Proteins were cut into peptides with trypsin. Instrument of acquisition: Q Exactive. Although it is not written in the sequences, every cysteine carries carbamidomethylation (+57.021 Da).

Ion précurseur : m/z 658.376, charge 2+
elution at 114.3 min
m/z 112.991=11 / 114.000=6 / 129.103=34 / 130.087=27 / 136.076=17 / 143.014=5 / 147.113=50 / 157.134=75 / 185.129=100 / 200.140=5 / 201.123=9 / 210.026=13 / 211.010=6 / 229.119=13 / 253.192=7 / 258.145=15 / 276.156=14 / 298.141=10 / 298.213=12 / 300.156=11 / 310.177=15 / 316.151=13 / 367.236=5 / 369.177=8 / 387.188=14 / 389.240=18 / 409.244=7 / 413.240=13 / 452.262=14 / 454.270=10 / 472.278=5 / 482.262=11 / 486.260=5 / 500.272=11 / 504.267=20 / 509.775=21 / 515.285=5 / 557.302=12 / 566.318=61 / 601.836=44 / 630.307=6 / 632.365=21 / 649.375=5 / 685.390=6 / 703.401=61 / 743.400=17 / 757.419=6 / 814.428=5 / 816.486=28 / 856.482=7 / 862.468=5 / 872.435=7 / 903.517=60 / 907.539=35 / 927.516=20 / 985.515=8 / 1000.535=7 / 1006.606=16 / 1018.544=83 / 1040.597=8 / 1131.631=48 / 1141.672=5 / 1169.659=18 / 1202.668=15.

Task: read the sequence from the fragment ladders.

The precursor at m/z 658.376 with charge 2+ has a neutral mass of 1314.737 Da.

From a start of water plus a proton (19.018), the y ions read from the C-terminal end:
y1 147.113: +128.095 = K
y2 276.156: +129.043 = E
y3 389.240: +113.084 = L/I
y4 504.267: +115.027 = D
y5 632.365: +128.098 = K
y6 703.401: +71.036 = A
y7 816.486: +113.085 = L/I
y8 903.517: +87.031 = S
y9 1018.544: +115.027 = D
y10 1131.631: +113.087 = L/I
y11 1202.668: +71.037 = A
Step from the final y ion to the whole peptide (MH+): 113.08 = L/I

b ladder as read from the N-terminus, with a proton (1.007) as the base:
b2 185.129: +184.122 = tentatively A + L/I, order unknown
b3 298.213: +113.084 = L/I
b4 413.240: +115.027 = D
b5 500.272: +87.032 = S
b(n) 927.516: +427.244 = a gap, left open
b(n) 1040.597: +113.081 = L/I
From the last b ion to the whole peptide (MH+ - H2O): 257.14 = tentatively E + K, or R + T, order unknown

Result: LALDSIAKDIEK, 1314.739 Da (calculated). Note that the steps do not separate L from I.

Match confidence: high
Marked peaks: 129.103 -> y1-H2O, 130.087 -> y1-NH3, 147.113 -> y1, 157.134 -> a2, 185.129 -> b2, 200.140 -> AK internal, 201.123 -> SI internal, 229.119 -> LD internal, 258.145 -> y2-H2O, 276.156 -> y2, 298.141 -> LDS-H2O internal, 298.213 -> b3, 300.156 -> ALD internal, 316.151 -> LDS internal, 387.188 -> ALDS internal, 389.240 -> y3, 413.240 -> b4, 452.262 -> y8++, 472.278 -> a5, 482.262 -> b5-H2O, 486.260 -> y4-H2O, 500.272 -> b5, 504.267 -> y4, 509.775 -> y9++, 566.318 -> y10++, 601.836 -> y11++, 632.365 -> y5, 649.375 -> prec-H2O++, 685.390 -> y6-H2O, 703.401 -> y6, 816.486 -> y7, 903.517 -> y8, 927.516 -> b9, 1000.535 -> y9-H2O, 1018.544 -> y9, 1040.597 -> b10, 1131.631 -> y10, 1202.668 -> y11
Probable co-eluting peptide: ALRLPLQDVYK, charge 2, m/z 658.39; its peaks: 310.177 -> y2, 409.244 -> y3, 862.468 -> y7, 907.539 -> b8, 1006.606 -> b9